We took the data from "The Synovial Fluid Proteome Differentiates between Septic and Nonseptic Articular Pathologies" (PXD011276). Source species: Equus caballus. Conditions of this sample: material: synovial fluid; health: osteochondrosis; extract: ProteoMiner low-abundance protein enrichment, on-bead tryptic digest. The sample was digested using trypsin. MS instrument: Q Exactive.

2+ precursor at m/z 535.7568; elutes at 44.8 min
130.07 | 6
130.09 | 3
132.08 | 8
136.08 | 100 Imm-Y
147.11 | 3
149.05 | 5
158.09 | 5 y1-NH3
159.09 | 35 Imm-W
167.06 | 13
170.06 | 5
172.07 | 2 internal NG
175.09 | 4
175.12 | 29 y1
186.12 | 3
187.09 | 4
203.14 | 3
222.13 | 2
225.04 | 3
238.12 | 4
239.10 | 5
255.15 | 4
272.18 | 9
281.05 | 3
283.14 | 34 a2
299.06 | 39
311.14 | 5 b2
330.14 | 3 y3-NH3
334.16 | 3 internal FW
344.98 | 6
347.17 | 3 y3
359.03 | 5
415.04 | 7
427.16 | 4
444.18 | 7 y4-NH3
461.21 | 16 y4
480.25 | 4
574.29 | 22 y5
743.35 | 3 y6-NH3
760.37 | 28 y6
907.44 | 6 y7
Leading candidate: YFWINGDR
Chance of being right: 99%
Alternatives: nothing close
Mods: none; Calculated monoisotopic mass: 1069.4981 Da; Precursor error: +0.9 ppm; Intensity explained: 67%; Backbone bonds with an ion: 6 of 7; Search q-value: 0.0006; Measured neutral mass: 1069.499 Da